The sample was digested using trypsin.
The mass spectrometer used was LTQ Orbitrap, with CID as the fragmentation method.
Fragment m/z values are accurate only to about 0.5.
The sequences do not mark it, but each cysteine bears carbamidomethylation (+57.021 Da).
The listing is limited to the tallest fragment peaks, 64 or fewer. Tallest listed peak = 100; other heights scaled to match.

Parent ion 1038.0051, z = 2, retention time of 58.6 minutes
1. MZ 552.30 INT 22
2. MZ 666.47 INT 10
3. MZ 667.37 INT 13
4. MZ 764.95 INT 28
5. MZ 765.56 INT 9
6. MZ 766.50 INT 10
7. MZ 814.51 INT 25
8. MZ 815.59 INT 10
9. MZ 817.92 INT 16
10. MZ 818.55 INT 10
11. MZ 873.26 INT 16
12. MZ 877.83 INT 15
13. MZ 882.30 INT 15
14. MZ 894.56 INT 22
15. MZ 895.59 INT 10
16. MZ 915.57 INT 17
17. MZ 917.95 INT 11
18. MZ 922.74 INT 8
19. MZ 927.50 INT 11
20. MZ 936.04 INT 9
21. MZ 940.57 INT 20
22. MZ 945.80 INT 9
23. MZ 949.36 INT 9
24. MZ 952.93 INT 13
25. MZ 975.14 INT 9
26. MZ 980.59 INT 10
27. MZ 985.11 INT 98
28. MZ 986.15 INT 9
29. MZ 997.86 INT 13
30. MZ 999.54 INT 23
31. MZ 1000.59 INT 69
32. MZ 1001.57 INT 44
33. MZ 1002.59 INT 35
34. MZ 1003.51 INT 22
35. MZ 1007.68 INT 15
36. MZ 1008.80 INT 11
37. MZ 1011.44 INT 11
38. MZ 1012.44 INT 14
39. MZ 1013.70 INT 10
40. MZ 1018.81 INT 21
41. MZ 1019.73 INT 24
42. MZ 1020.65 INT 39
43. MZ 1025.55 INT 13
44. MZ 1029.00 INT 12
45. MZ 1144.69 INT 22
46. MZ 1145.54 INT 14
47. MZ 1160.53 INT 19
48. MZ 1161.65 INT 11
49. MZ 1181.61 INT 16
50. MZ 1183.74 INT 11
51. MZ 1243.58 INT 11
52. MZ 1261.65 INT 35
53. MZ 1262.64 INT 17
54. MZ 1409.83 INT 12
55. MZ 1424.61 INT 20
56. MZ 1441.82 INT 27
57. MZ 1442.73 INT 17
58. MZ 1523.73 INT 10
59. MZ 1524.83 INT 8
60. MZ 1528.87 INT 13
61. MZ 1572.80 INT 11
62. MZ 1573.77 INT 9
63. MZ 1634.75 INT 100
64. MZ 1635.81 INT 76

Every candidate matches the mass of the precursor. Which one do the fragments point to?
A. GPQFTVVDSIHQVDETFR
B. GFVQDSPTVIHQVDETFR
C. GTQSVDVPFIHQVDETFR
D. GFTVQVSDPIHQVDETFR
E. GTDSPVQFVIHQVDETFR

B - GFVQDSPTVIHQVDETFR. For the b and y ions, the match counts are 8 for A, 13 for B, 8 for C, 9 for D and 9 for E.

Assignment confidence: fairly high, 90%
Lower-ranked matches: GIAAQPLYTGYCNYENKI - very low, 5%
Ion assignments (top candidate):
m/z 552.30: y4
m/z 667.37: y5
m/z 764.95: y13^2+
m/z 766.50: y6
m/z 814.51: b8-H2O
m/z 815.59: b8-H2O iso1
m/z 894.56: y7
m/z 895.59: y7 iso1
m/z 936.04: y16^2+
m/z 1000.59: y17-H2O^2+
m/z 1029.00: p-H2O^2+
m/z 1144.69: y9
m/z 1145.54: y9 iso1
m/z 1181.61: b11
m/z 1243.58: y10
m/z 1441.82: y12
m/z 1442.73: y12 iso1
m/z 1523.73: b14
m/z 1524.83: b14 iso1
m/z 1528.87: y13
m/z 1634.75: b15-H2O
m/z 1635.81: b15-H2O iso1